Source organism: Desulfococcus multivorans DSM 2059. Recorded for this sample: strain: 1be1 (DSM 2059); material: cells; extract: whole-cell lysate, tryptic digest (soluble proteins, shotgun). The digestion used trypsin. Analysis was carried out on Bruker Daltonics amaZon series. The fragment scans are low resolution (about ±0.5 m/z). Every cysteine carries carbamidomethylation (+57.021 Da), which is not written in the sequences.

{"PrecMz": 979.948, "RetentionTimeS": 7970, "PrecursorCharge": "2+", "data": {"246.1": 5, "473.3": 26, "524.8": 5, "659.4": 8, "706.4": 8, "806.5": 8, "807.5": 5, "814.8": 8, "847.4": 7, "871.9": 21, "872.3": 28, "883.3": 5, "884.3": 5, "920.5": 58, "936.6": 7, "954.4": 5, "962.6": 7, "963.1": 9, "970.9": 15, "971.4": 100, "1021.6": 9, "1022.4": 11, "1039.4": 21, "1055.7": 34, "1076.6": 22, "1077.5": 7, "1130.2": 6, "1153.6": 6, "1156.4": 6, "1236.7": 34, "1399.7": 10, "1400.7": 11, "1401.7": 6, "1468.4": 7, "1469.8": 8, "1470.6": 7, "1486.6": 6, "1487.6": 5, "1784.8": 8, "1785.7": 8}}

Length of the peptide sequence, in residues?
Residue count: 18.

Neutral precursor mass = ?
In daltons, 1957.881, from (m/z − 1.00728) × 2.

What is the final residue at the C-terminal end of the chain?
Arginine (R)

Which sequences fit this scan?
SEGGASAYCGVNFWNIAR (almost certain)

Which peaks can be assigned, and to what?
473.3 [y4] | 659.4 [y5 +W] | 806.5 [y6 +F] | 920.5 [y7 +N] | 1076.6 [y9 +GV] | 1236.7 [y10 +C] | 1399.7 [y11 +Y] | 814.8 [y14^2 +ASA] | 872.3 [y16^2 +GG] | 936.6 [y17^2 +E] | 883.3 [b9] | 1039.4 [b11 +GV] | 1153.6 [b12 +N] | 1486.6 [b14 +FW] | 1784.8 [b17 +NIA] | 1021.6 [b11-18] | 1022.4 [b11-17] | 1468.4 [b14-18] | 1469.8 [b14-17] | 970.9 [parent-18^2] | 807.5 [y6 13C] | 1077.5 [y9 13C] | 1487.6 [b14 13C] | 1785.7 [b17 13C]

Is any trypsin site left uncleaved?
It has none.